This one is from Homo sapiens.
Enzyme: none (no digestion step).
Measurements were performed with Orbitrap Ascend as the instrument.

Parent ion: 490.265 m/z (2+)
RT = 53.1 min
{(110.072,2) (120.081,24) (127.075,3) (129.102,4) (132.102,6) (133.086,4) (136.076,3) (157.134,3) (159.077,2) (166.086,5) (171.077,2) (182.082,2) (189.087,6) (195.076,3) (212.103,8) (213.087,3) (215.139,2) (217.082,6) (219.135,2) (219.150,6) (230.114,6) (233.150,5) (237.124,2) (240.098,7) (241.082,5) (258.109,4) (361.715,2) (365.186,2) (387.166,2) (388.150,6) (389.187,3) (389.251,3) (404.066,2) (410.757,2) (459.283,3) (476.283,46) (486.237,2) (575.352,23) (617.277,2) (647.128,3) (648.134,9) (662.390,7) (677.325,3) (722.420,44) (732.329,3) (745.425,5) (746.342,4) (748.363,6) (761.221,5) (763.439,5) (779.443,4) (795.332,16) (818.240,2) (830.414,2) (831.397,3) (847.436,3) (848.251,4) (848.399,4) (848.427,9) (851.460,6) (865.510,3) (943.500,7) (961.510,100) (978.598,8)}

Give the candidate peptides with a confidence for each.
1. QEFVSRTL (99%)

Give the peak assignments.
120.081 imm. F, 132.102 y1, 215.139 y2-H2O, 230.114 a2, 233.150 y2, 240.098 b2-H2O, 241.082 b2-NH3, 258.109 b2, 361.715 y6²⁺, 365.186 b6-H2O²⁺, 387.166 b3-H2O, 388.150 b3-NH3, 389.251 y3, 476.283 y4, 486.237 b4-H2O, 575.352 y5, 722.420 y6, 830.414 b7-H2O, 831.397 b7-NH3, 848.427 b7, 851.460 y7

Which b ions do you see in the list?
b2 and b7.

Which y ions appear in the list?
y1, y2, y3, y4, y5, y6 and y7.

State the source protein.
Integrin beta-4 (ITGB4, P16144), residues 1798 to 1805.

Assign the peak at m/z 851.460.
The ion observed at m/z 851.460 is y7. It represents the last 7 residues (EFVSRTL), charge 1+.